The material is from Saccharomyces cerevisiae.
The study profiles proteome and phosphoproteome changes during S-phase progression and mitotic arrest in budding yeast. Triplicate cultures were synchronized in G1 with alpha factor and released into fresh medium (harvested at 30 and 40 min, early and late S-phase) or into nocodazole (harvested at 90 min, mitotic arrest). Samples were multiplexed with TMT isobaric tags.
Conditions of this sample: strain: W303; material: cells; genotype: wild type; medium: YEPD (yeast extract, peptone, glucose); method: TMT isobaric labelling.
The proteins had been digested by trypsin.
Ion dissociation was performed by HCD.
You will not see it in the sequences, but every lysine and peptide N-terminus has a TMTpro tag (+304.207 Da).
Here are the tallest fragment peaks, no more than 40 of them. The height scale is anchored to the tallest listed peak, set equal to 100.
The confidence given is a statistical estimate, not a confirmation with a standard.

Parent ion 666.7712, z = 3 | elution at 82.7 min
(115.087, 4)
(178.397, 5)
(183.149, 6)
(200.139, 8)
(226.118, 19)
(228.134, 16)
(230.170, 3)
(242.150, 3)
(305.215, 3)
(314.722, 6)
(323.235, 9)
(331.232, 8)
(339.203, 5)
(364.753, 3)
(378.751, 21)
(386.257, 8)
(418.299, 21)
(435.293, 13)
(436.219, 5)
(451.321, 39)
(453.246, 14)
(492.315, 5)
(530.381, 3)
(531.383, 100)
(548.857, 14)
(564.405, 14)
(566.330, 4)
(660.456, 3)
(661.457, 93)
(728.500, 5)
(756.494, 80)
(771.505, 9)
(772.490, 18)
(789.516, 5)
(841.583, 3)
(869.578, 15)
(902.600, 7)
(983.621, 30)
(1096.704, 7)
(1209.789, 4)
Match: LLPQINILQPIK
Certainty: 99%
Modifications: only the fixed ones
Monoisotopic mass: 1997.2898 Da
Bonds covered: 10 of 11
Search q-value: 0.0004
From protein: DNA-directed RNA polymerases I and III subunit RPAC1 (RPC40, P07703)
Species: Saccharomyces cerevisiae
Observed mass: 1997.292 Da
Order not fixed by the main ion series: P3-Q4
Fragment matches: 200.14 -> internal-IN-CO | 226.12 -> internal-PQ | 228.13 -> internal-IN | 242.15 -> internal-QI | 305.22 -> tag ion | 331.23 -> y3(2+) | 339.20 -> internal-LPQ | 418.30 -> b1 | 451.32 -> y1 | 453.25 -> internal-PQIN | 531.38 -> b2 | 564.41 -> y2 | 566.33 -> internal-PQINI | 661.46 -> y3 | 728.50 -> a4 | 756.49 -> b4 | 771.51 -> y4-H2O | 772.49 -> y4-NH3 | 789.52 -> y4 | 841.58 -> a5 | 869.58 -> b5 | 902.60 -> y5 | 983.62 -> b6 | 1096.70 -> b7 | 1209.79 -> b8